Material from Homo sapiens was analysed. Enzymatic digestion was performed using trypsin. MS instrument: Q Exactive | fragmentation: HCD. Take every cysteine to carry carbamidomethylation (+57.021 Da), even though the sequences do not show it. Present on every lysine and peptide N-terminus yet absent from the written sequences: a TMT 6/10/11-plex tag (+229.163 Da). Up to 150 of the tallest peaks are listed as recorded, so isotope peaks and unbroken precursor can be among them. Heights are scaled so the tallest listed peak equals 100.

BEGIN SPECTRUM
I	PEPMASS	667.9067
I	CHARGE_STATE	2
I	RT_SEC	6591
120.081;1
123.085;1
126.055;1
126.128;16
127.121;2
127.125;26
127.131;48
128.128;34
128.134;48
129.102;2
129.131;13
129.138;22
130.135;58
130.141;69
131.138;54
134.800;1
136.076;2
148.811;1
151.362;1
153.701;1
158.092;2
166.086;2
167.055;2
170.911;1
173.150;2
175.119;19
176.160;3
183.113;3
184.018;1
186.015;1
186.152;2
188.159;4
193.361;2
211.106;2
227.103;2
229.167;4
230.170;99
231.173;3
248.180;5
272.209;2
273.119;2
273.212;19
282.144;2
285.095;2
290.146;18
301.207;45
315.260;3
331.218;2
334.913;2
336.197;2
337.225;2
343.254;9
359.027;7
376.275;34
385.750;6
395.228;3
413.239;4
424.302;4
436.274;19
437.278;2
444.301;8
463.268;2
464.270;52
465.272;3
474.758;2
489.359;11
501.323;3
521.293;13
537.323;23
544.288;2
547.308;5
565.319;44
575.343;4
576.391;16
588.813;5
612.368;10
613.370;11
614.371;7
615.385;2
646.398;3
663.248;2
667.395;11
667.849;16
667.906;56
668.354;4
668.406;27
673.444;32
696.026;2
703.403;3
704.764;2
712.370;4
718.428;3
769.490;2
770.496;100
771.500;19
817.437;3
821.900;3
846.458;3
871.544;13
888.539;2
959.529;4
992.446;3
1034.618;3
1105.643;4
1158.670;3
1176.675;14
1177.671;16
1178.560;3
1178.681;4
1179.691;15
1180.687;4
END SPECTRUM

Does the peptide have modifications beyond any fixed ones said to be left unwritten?
Nope.

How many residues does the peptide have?
8 residues long.

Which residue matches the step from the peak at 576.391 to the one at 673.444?
The distance between the peaks is 97.053, which fits the residue mass of proline (P), 97.053.

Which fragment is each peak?
y1 +K (376.28); y2 +L (489.36); y3 +S (576.39); y4 +P (673.44); y4^2 (337.23); y5 +P (770.50); y5^2 (385.75); y6 +T (871.54); y6^2 (436.27); b1 +A (301.21); b2 +Y (464.27); b3 +T (565.32); b6 +PPS (846.46); b3-H2O (547.31); a1 (273.21); a3 (537.32); p^2 (667.91); int PPS (282.14); int PPSL (395.23); Y immonium (136.08); intact tag (230.17); tag reporter (126.13); tag reporter (127.12); tag reporter (127.13); tag reporter (127.13); tag reporter (128.13); tag reporter (128.13); tag reporter (129.13); tag reporter (129.14); tag reporter (130.14); tag reporter (130.14); tag reporter (131.14); intact tag+i (231.17); b2+i (465.27); p^2+i (668.41); y5+i (771.50)

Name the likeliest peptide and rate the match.
AYTPPSLK (confidence 0.99)

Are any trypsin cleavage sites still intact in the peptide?
No, none.